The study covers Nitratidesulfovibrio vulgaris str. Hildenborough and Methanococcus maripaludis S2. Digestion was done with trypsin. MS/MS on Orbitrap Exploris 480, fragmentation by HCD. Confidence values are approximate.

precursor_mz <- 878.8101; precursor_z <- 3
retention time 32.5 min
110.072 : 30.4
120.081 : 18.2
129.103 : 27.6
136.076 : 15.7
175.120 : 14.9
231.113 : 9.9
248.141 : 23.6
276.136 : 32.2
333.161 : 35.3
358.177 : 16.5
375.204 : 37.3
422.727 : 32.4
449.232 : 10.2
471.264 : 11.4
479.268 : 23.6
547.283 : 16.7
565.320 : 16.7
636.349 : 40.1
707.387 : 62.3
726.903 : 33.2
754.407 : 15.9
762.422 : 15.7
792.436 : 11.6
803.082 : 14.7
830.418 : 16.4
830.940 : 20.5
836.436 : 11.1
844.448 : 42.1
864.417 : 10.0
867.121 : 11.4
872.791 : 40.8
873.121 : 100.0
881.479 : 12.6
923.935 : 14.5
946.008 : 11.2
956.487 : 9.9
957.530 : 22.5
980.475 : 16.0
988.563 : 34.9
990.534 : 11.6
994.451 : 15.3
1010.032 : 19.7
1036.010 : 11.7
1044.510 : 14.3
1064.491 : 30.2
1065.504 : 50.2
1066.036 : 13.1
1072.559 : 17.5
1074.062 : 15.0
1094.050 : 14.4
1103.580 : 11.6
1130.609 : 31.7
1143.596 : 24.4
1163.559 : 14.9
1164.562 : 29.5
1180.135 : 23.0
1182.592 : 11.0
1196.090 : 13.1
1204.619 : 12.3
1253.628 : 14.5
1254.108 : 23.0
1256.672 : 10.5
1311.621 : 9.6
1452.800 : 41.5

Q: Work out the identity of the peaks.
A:
  110.072 Imm-H
  120.081 Imm-F
  175.120 y1
  248.141 a2
  276.136 b2
  358.177 b3-NH3
  375.204 b3
  422.727 y8^2
  471.264 b4-NH3
  479.268 y9^2
  547.283 b9-H2O^2
  636.349 y6
  707.387 y7
  726.903 y14^2
  762.422 y15^2
  844.448 y8
  872.791 precursor-H2O^3
  873.121 precursor-NH3^3
  881.479 y17^2
  956.487 b8-H2O
  957.530 y9
  1010.032 y19^2
  1072.559 y10
  1074.062 y20^2
  1130.609 y21^2
  1143.596 y11
  1180.135 y22^2
  1182.592 b10
  1256.672 y12
  1452.800 y14

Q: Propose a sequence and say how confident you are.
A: QFVLQEQTHAPVIADLHAAGVSFR 90%